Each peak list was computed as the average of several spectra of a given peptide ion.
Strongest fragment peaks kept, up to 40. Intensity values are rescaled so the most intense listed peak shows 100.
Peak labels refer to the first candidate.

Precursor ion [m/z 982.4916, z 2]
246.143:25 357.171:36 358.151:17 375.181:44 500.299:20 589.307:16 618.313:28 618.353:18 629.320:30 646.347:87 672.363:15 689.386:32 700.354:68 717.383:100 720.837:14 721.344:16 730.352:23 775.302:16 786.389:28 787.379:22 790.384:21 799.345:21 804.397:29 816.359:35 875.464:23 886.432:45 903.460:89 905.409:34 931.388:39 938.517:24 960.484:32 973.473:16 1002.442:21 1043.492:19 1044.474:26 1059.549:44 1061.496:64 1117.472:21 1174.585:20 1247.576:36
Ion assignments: [(246.143, "y2"), (357.171, "y3-18"), (375.181, "y3"), (589.307, "y5"), (618.353, "a6"), (629.320, "b6-17"), (646.347, "b6"), (689.386, "a7"), (700.354, "b7-17"), (717.383, "b7"), (790.384, "y7"), (875.464, "a8"), (886.432, "b8-17"), (903.460, "b8"), (905.409, "y8"), (960.484, "b9"), (973.473, "parent-18^2+"), (1043.492, "y10-18"), (1044.474, "y10-17"), (1059.549, "b10"), (1061.496, "y10"), (1247.576, "y11")]
Best hit: VYVGNLAWGVDNSTLENL
Estimated confidence: 99%
Next best: none in contention
Theoretical neutral mass: 1962.9687 Da
Matched intensity: 69%
Bond coverage: 9 of 17

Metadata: The sample material stems from Zea mays. The technique used to fragment the peptides was CID.